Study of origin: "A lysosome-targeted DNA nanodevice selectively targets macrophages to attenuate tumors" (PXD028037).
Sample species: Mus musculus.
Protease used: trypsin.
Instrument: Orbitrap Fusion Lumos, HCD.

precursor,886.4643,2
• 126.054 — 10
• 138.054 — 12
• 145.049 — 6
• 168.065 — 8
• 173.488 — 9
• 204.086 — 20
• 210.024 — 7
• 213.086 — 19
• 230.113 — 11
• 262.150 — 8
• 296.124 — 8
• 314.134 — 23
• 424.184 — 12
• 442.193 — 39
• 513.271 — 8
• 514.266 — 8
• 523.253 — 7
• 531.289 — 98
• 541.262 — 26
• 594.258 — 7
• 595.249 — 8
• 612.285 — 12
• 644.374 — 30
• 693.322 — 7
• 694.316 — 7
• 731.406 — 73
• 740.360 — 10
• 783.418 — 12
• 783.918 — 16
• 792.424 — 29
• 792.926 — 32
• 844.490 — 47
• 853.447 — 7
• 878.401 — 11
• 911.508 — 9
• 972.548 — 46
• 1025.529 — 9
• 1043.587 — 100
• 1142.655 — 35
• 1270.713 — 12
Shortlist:
  STPDTQVAQLSLPTASR, 99%
Modified residues: none | Chemical formula: C74H126N22O28 | Monoisotopic mass: 1770.9112 Da | Precursor error: +1.6 ppm | Bond coverage: 10 of 16 | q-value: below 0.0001
Fragment matches:
  1043.587 y10
  531.289 y5
  731.406 y7
  844.490 y8
  972.548 y9
  442.193 internal-PDTQ
  1142.655 y11
  792.926 y15 2+ isotope
  644.374 y6
  792.424 y15 2+
  541.262 internal-PDTQV
  314.134 internal-TPD
  213.086 internal-PD
  783.918 y15-NH3 2+
  1270.713 y12
  783.418 y15-H2O 2+
  230.113 internal-TQ
  296.124 internal-TPD-H2O
  514.266 y5-NH3
  262.150 y2